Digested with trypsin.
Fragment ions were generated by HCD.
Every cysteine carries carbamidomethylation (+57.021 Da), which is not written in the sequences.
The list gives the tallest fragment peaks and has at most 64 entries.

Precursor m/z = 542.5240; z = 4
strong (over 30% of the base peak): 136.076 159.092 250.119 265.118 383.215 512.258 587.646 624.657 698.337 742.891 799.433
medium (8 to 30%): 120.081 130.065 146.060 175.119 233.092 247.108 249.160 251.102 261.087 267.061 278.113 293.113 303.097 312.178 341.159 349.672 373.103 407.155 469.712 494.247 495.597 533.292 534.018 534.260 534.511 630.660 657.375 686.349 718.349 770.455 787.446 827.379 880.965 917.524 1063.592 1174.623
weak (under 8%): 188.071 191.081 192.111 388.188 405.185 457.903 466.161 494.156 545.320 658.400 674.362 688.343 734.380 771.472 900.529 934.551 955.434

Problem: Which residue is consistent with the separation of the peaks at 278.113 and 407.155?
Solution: For a gap of 129.042, the match is glutamate (E), with residue mass 129.043.

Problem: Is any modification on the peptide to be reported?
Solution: Modifications to report: none.

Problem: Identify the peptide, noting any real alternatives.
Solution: NYEYLIRLFQEWEAHR
Certainty: 0.99

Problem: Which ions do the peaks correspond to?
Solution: y1 at 175.119, y2 at 312.178, y3 at 383.215, y3++ at 192.111, y4 at 512.258, y5 at 698.337, y5++ at 349.672, y6 at 827.379, y7 at 955.434, y10++ at 686.349, y10+++ at 457.903, y11++ at 742.891, y11+++ at 495.597, y12++ at 799.433, y13++ at 880.965, y13+++ at 587.646, y14+++ at 630.660, b2 at 278.113, b3 at 407.155, b8++ at 533.292, y4-H2O at 494.247, y5-NH3++ at 341.159, y6-H2O++ at 405.185, y7-NH3++ at 469.712, y11-NH3++ at 734.380, b2-NH3 at 261.087, a2 at 250.119, int(YE-CO) at 265.118, int(YE) at 293.113, int(RLFQ) at 545.320, imm. F at 120.081, imm. Y at 136.076, imm. W at 159.092

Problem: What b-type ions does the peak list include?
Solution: b2, b3 and b8.

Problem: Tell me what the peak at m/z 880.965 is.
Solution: m/z 880.965 represents y13++, namely the last 13 residues (YLIRLFQEWEAHR), charge 2+.